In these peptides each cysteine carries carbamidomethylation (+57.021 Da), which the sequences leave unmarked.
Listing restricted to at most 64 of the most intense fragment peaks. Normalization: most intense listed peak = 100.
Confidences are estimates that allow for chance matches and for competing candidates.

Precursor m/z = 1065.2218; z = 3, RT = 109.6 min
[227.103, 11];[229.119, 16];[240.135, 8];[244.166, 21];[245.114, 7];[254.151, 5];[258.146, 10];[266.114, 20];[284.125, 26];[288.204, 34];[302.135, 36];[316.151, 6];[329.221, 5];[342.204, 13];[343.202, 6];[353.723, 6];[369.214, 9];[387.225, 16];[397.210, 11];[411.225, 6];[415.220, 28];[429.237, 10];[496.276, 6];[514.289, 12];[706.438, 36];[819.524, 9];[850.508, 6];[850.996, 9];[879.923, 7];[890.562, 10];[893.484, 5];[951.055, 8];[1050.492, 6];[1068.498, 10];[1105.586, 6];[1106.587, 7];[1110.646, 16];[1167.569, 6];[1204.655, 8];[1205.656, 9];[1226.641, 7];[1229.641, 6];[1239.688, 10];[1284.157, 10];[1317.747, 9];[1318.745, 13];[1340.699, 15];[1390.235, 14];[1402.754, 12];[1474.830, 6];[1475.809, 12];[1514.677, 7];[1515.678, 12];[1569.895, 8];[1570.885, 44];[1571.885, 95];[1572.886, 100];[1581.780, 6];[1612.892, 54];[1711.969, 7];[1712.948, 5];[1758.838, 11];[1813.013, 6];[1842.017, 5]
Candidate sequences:
1. [Acetyl]-TTGIVLDSGDGVSHTVPIYEGYALPHAILR, probability 0.80
Precursor neutral mass: 3192.644 Da
Peak assignments: 288.204 [y2], 706.438 [y6], 353.723 [y6++], 819.524 [y7], 890.562 [y8], 1110.646 [y10], 1239.688 [y11], 1402.754 [y12], 1612.892 [y14], 1711.969 [y15], 1813.013 [y16], 1226.641 [y23++], 1284.157 [y24++], 1340.699 [y25++], 1390.235 [y26++], 245.114 [b2], 302.135 [b3], 415.220 [b4], 514.289 [b5], 1581.780 [b16], 227.103 [b2-H2O], 284.125 [b3-H2O], 397.210 [b4-H2O], 496.276 [b5-H2O], 387.225 [a4], 229.119 [internal LD], 316.151 [internal LDS]

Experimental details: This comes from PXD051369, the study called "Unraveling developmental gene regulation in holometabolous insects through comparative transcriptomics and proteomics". Material from Bombyx mori was analysed. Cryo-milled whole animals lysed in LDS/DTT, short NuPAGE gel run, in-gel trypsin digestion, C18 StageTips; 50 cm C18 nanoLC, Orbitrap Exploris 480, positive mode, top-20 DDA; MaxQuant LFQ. Recorded for this sample: material: whole animal; time: pupa, day 3 post-pupation; stage: pupa. The enzyme used for digestion was trypsin. Acquisition details: instrument Orbitrap Exploris 480, fragmentation HCD.